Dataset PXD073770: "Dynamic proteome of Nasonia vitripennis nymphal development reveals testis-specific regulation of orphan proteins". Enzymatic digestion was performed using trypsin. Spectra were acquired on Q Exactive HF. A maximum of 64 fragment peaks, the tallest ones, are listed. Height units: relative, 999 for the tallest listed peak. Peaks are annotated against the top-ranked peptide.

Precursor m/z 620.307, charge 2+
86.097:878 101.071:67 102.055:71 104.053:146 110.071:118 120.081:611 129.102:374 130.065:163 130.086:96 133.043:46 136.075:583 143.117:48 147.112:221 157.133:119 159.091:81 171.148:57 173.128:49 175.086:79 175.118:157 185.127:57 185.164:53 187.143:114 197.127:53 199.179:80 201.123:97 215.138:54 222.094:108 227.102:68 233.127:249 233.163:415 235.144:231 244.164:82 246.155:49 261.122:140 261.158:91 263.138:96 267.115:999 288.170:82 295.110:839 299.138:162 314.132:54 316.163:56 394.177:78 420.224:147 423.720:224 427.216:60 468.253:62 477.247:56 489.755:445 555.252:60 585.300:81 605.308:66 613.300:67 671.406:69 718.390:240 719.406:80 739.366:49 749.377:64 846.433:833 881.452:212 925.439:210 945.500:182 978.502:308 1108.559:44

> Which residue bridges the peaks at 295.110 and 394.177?
A residue mass of 99.068, that of valine (V), matches the observed gap of 99.067.

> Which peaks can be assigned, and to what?
147.112: y1+ +K
420.224: y3+ +WS
749.377: y6+ +ESL
846.433: y7+ +P
423.720: y7++
945.500: y8+ +V
1108.559: y9+ +Y
295.110: b2+ +MY
394.177: b3+ +V
129.102: y1-H2O+
130.086: y1-NH3+
267.115: a2+
173.128: int SL-CO
197.127: int VP
201.123: int SL
227.102: int PE
235.144: int YV-CO
263.138: int YV
314.132: int PES
427.216: int PESL
613.300: int PESLW
86.097: imm. L/I
102.055: imm. E
104.053: imm. M
136.075: imm. Y
159.091: imm. W

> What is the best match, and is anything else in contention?
MYVPESLWSK
P(correct): 99%
Next best: -
Further peaks fit a co-eluting peptide: FLPYLQC[+57.0215]GIK, 2+, precursor 619.83. Ions: b2+ 261.158, y4+ 477.247, y5+ 605.308, y6+ 718.390, y7+ 881.452, y8+ 978.502